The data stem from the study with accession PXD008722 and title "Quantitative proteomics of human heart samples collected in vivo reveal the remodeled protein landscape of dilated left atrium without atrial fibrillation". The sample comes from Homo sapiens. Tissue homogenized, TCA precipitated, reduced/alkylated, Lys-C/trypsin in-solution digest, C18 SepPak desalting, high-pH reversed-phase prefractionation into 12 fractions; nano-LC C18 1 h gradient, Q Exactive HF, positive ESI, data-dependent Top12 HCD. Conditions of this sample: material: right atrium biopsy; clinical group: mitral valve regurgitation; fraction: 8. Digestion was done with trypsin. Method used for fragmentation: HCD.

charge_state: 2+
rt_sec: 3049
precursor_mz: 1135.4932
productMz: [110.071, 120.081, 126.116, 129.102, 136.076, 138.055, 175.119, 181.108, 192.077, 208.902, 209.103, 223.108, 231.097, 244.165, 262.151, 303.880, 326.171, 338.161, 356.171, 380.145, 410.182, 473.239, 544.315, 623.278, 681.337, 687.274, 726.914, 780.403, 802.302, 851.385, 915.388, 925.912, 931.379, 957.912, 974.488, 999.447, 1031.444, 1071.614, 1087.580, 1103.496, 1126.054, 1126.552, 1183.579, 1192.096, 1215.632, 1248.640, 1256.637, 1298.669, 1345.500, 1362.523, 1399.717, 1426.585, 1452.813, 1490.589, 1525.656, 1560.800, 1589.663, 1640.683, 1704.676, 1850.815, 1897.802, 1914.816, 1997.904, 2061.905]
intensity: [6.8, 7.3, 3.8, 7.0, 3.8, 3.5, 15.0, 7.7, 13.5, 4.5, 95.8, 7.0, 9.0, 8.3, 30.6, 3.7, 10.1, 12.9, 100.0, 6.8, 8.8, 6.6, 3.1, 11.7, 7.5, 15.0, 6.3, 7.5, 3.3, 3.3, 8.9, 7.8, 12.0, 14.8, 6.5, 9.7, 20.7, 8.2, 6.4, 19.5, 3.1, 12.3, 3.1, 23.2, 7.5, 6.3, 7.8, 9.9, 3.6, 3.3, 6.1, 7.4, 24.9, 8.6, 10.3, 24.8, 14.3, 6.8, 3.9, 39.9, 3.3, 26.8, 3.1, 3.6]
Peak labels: 110.071 is imm H, 120.081 is imm F, 136.076 is imm Y, 175.119 is y1, 181.108 is a2, 209.103 is b2, 262.151 is y2, 326.171 is int PLD, 338.161 is b3-H2O, 356.171 is b3, 473.239 is int FPLD, 623.278 is y5-CH4SO, 681.337 is b6, 687.274 is y5, 780.403 is b7, 802.302 is y6, 851.385 is y7-CH4SO, 915.388 is y7, 925.912 is y15-CH4SO++, 957.912 is y15++, 999.447 is y16-CH4SO++, 1031.444 is y16++, 1103.496 is p-CH4SO++, 1345.500 is y10-NH3, 1362.523 is y10, 1426.585 is y11-CH4SO, 1490.589 is y11, 1525.656 is y12-CH4SO, 1589.663 is y12, 1640.683 is y13-CH4SO, 1704.676 is y13, 1850.815 is y15-CH4SO, 1897.802 is y15-NH3, 1914.816 is y15, 2061.905 is y16
First choice: AHFPLDVQW(diox)NDLDYM(ox)DSR (85%)
Elemental formula: C99H140N26O34S | Calculated monoisotopic mass: 2268.9746 Da | Intensity explained: 69% | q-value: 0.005 | Source protein: Lysosomal alpha-glucosidase (GAA, P10253) | Protein positions: 394-411 | Organism: Homo sapiens | Measured neutral mass: 2268.972 Da